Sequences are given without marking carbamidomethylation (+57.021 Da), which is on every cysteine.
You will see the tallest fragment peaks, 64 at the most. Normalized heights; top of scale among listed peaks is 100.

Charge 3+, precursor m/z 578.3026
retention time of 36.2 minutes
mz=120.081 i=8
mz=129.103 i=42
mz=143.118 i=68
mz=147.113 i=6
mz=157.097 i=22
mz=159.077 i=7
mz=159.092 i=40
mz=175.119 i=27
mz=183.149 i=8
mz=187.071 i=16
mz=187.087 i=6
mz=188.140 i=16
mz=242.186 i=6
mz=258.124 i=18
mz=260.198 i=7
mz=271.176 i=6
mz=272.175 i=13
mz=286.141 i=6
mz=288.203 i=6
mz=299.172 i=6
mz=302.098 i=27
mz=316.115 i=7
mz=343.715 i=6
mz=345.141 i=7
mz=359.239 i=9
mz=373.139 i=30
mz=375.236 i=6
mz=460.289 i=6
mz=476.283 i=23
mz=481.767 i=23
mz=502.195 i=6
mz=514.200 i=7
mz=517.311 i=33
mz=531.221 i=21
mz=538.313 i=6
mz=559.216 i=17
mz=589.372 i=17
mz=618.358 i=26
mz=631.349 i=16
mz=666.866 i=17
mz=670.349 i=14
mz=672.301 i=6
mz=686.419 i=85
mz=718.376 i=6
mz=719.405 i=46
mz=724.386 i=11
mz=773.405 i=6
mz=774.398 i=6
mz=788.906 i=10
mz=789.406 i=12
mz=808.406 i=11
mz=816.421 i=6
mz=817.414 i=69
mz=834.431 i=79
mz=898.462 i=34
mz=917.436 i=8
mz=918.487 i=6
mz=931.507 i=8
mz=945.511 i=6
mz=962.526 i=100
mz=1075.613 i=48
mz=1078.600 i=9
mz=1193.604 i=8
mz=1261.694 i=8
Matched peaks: 129.103 a2; 157.097 b2; 159.077 int TG; 159.092 imm(W); 175.119 y1; 187.071 int GE; 242.186 int IK; 258.124 int AW; 271.176 y2-17; 286.141 b3; 288.203 y2; 302.098 int GED; 316.115 int EDA; 359.239 y3; 373.139 int GEDA; 460.289 y4; 481.767 y9^2; 502.195 int EDAW; 517.311 y5; 538.313 y10^2; 618.358 y6; 631.349 y11^2; 666.866 y12^2; 719.405 y7; 724.386 y13^2; 788.906 y14^2; 789.406 y14^2 M+1; 808.406 y15-18^2; 816.421 y8-18; 817.414 y15^2; 834.431 y8; 962.526 y9; 1075.613 y10; 1261.694 y11
Candidate peptides: {"VGEDAWIKDTTGTALR": 0.99}
PTMs: none | Chemical formula: C75H121N21O26 | Matched intensity: 64% | Precursor neutral mass: 1731.886 Da

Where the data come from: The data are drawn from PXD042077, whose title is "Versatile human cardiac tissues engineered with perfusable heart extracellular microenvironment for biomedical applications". Sample organism: Sus scrofa domesticus. The sample: material: decellularized heart extracellular matrix hydrogel. Cleavage enzyme: trypsin. The fragmentation method was HCD, and the measurements were made on Q Exactive HF.